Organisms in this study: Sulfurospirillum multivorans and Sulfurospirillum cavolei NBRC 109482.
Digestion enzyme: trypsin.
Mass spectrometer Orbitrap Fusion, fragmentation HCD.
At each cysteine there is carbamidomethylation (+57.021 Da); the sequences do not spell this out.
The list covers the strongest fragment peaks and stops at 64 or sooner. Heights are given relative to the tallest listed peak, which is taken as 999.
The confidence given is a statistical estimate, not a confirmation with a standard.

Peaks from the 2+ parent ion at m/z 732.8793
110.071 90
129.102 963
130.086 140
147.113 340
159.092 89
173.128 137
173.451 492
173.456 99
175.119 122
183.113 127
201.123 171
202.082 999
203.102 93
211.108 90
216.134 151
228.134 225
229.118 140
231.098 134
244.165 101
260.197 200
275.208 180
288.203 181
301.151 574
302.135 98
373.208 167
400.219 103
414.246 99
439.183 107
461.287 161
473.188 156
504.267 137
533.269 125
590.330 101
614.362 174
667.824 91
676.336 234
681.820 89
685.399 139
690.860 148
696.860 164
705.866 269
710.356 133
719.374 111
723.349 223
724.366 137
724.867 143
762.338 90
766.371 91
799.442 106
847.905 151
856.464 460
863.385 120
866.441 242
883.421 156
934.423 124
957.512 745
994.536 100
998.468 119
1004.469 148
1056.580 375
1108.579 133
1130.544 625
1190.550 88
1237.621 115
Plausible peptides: {"LNENKFEEWKK": "very high, 99%"}
Formula: C67H101N17O20 | Theoretical neutral mass: 1463.7409 Da | Error: +2.2 ppm | Bonds covered: 10 of 10 | Protein: Uncharacterized protein (SMUL_1513, A0AA86DY38) | Residues: 31-41 | Neutral mass: 1463.744 Da | Order taken from the database: none
Peaks accounted for: y1-H2O (129.102); y1-NH3 (130.086); y1 (147.113); immonium W (159.092); b2-NH3 (211.108); b2 (228.134); y2 (275.208); y3 (461.287); y4 (590.330); y10-NH3^2+ (667.824); y10^2+ (676.336); y5 (719.374); prec-NH3^2+ (724.366); prec-NH3^2+ 13C (724.867); y6 (866.441); y7 (994.536); b8 (1004.469); y8 (1108.579); b9 (1190.550); y9 (1237.621)